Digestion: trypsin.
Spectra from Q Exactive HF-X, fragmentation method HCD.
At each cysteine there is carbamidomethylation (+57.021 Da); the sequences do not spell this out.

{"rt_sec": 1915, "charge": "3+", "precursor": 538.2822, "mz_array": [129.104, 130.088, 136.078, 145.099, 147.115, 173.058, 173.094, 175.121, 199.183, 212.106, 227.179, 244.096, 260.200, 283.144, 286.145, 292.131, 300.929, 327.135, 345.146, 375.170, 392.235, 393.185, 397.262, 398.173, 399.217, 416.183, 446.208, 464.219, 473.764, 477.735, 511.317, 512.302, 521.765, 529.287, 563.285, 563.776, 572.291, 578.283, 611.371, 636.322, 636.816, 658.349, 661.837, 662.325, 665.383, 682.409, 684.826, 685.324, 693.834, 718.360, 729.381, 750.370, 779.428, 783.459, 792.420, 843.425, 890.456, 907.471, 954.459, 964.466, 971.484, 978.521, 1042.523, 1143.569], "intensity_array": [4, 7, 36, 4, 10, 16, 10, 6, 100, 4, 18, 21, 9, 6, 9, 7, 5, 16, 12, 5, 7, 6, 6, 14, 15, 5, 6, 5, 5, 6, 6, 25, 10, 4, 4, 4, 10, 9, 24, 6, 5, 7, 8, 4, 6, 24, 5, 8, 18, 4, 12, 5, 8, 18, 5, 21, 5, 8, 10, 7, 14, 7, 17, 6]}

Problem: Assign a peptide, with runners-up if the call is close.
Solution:
1) IIDGATAQNAM[Oxidation]NHIK | 99%

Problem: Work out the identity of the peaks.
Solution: 147.115 y1; 260.200 y2; 397.262 y3; 658.349 y5; 729.381 y6; 843.425 y7; 971.484 y8; 1042.523 y9; 521.765 y9(2+); 1143.569 y10; 572.291 y10(2+); 636.322 y12(2+); 693.834 y13(2+); 750.370 y14(2+); 227.179 b2; 129.104 y1-H2O; 130.088 y1-NH3; 665.383 y6-CH4SO; 779.428 y7-CH4SO; 954.459 y8-NH3; 477.735 y8-NH3(2+); 978.521 y9-CH4SO; 563.285 y10-H2O(2+); 563.776 y10-NH3(2+); 661.837 y13-CH4SO(2+); 684.826 y13-H2O(2+); 685.324 y13-NH3(2+); 199.183 a2; 145.099 int. AT-CO; 173.058 int. DG; 173.094 int. AT; 244.096 int. DGA; 286.145 int. IDG; 345.146 int. DGAT
Further peaks fit a co-eluting peptide: AGYTAVISHR (2+, m/z 537.80): 175.121 y1; 292.131 b3; 393.185 b4; 399.217 y3; 464.219 b5; 512.302 y4; 611.371 y5; 682.409 y6; 783.459 y7